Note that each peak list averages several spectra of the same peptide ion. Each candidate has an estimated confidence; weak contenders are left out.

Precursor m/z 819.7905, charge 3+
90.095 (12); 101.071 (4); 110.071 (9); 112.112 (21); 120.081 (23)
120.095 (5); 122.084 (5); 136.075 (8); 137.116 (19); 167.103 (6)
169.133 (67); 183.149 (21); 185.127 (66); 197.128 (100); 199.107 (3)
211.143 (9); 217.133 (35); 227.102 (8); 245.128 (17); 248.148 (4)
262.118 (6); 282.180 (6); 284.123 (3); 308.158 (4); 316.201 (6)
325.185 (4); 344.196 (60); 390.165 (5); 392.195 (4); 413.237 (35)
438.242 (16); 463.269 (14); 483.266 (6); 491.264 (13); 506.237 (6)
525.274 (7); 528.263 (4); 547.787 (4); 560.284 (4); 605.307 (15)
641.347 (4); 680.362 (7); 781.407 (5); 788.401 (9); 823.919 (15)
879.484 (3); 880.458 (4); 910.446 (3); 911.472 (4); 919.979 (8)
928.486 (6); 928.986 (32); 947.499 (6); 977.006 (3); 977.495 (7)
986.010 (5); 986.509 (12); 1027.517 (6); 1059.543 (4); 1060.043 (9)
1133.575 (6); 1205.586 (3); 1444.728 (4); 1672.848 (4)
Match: NK(+8.01)PATLSTGLVIQVPEYLSPGEK(+8.01) 60%; alternatively GNLVAQSLAAHGNNPLAATLRGRR 15%
Different peptides fit this precursor.
Labelled peaks for the leading candidate:
Q immonium 101.071
Y immonium 136.075
y1-H2O+ 137.116
y7-H2O++ 392.195
y4+ 438.242
y5+ 525.274
y9+ 1027.517

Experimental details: The sample material stems from Escherichia coli. Fragmentation by HCD.